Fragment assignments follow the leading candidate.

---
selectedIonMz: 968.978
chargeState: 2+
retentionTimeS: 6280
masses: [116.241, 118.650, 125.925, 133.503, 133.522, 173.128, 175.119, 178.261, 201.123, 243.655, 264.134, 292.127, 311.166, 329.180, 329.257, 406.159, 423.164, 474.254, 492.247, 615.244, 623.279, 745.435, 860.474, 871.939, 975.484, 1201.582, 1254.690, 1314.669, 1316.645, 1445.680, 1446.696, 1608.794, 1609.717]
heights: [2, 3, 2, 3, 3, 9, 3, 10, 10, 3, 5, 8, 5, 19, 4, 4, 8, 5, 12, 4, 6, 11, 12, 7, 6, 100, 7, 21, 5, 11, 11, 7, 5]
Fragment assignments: 175.119 y1, 745.435 y6, 860.474 y7, 975.484 y8, 1201.582 y10, 1314.669 y11, 1608.794 y13, 201.123 b2, 329.180 b3, 492.247 b4, 623.279 b5, 311.166 b3-H2O, 1445.680 b13-H2O, 173.128 a2, 264.134 int QY-CO, 292.127 int QY, 1446.696 b13-H2O 13C
Best hit: SIQYMLPEDDSAIIWR [99%]
Modifications: none
Intensity explained: 77%
Bonds covered: 9 of 15
Measured neutral mass: 1935.941 Da
Order taken from the database: S1-I2, P7-E8, S11-W15

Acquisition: The sample: organism: Saccharomyces cerevisiae. Proteolysis was carried out with trypsin. Precursors were fragmented using HCD.